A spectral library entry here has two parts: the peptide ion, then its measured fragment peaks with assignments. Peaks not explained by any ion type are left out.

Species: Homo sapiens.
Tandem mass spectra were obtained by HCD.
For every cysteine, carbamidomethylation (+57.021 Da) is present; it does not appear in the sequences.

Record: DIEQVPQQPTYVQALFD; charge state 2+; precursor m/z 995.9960
120.08,8.2 = imm. F
200.10,2.0 = internal-QA
200.14,1.6 = internal-QV-28
201.12,6.0 = a2
226.12,2.7 = internal-PQ
228.14,3.4 = internal-QV
229.12,8.5 = b2
233.17,2.9 = internal-LF-28
240.10,7.1 = internal-EQ-18
258.11,17.6 = internal-EQ
261.16,6.1 = internal-LF
281.11,19.3 = y2
299.17,2.1 = internal-VQA
313.19,3.3 = internal-QAL
339.17,3.3 = internal-EQV-18
354.18,18.0 = internal-PQQ
357.18,4.6 = internal-EQV
358.16,13.5 = b3
371.19,2.7 = internal-IEQ
394.20,4.6 = y3
412.26,2.1 = internal-VQAL
453.25,1.5 = internal-QVPQ
458.23,1.8 = a4
460.26,1.7 = internal-QALF
461.24,1.6 = internal-PTYV
462.24,1.8 = internal-YVQA
465.24,2.4 = y4
468.21,1.9 = b4-18
486.22,58.1 = b4
552.28,3.0 = internal-PQQPT
557.30,15.3 = a5
567.28,3.8 = b5-18
568.26,14.6 = b5-17
585.29,100.0 = b5
589.30,4.3 = internal-PTYVQ
593.30,6.6 = y5
660.34,7.6 = internal-PTYVQA
692.36,3.4 = y6
715.34,6.2 = internal-PQQPTY
810.40,2.0 = b7
938.46,22.7 = b8
1036.51,1.7 = y9-17
1053.53,22.7 = y9
1181.59,3.4 = y10
1299.63,3.2 = b11
1388.70,2.2 = y12-18
1389.67,3.1 = y12-17
1398.71,4.8 = b12
1406.70,65.3 = y12
1505.77,2.8 = y13
1526.76,2.2 = b13
1597.79,3.6 = b14
1710.87,2.4 = b15
Match confidence: high, 99%

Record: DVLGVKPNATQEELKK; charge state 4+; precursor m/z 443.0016
129.10,48.7 = y1-18
130.09,3.6 = y1-17
143.12,1.8 = internal-LG-28
147.11,5.4 = y1
157.10,2.2 = internal-GV
171.11,4.0 = internal-LG
187.11,100.0 = a2
212.10,3.8 = internal-PN
215.10,26.6 = b2
228.17,2.3 = internal-VK
230.11,2.0 = internal-TQ
242.19,2.2 = internal-LK
257.20,1.4 = y2-18
275.21,4.1 = y2
283.14,3.3 = internal-PNA
314.69,1.8 = y5-18^2
378.72,2.1 = y6-18^2
379.21,3.2 = y6-17^2
387.15,1.4 = internal-QEE
387.72,1.7 = y6^2
388.29,4.0 = y3
411.24,2.1 = internal-KPNA
429.24,3.2 = y11^3
438.25,4.7 = y7^2
481.27,13.4 = y13^3
499.33,2.0 = y4-18
517.34,5.6 = y4
518.97,16.4 = y14^3
570.31,1.9 = y10-18^2
570.81,3.3 = y10-17^2
579.31,17.2 = y10^2
628.37,3.8 = y5-18
634.36,2.7 = y11-18^2
634.85,3.7 = y11-17^2
643.36,13.2 = y11^2
646.38,14.2 = y5
692.89,3.1 = y12^2
712.40,1.8 = y13-18^2
712.90,3.6 = y13-17^2
721.41,19.3 = y13^2
756.43,4.0 = y6-18
757.41,8.7 = y6-17
774.44,14.2 = y6
875.49,5.6 = y7
946.52,2.4 = y8
1060.57,1.9 = y9
1139.60,1.6 = y10-18
1140.60,2.5 = y10-17
1157.62,12.0 = y10
Match confidence: high, 99%

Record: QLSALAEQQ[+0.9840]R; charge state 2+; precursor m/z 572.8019
101.07,15.0 = a1
102.06,9.3 = imm. E
112.09,3.8 = imm. R-17
131.08,3.3 = internal-SA-28
141.07,5.9 = internal-SA-18
157.13,4.1 = internal-AL-28
158.09,3.6 = y1-17
159.08,6.5 = internal-SA
173.09,6.0 = internal-AE-28
173.13,7.8 = internal-LS-28
175.12,28.9 = y1
183.11,9.8 = internal-LS-18
185.13,4.5 = internal-AL
201.09,3.6 = internal-AE
201.12,6.6 = internal-LS
214.16,42.1 = a2
224.14,16.4 = b2-18
225.12,8.3 = b2-17
242.15,15.5 = b2
304.16,3.5 = y2
311.17,5.0 = b3-18
312.16,16.1 = b3-17
382.21,6.5 = b4-18
383.19,16.8 = b4-17
432.22,11.6 = y3
496.28,3.7 = b5-17
561.26,20.9 = y4
563.80,49.9 = prec-18^2
632.30,72.7 = y5
745.38,39.0 = y6
816.42,23.5 = y7
903.45,100.0 = y8
1016.54,4.5 = y9
Match confidence: fairly high, 90%
Close rivals: QLSALAEQ[+0.9840]QR, very low, 5%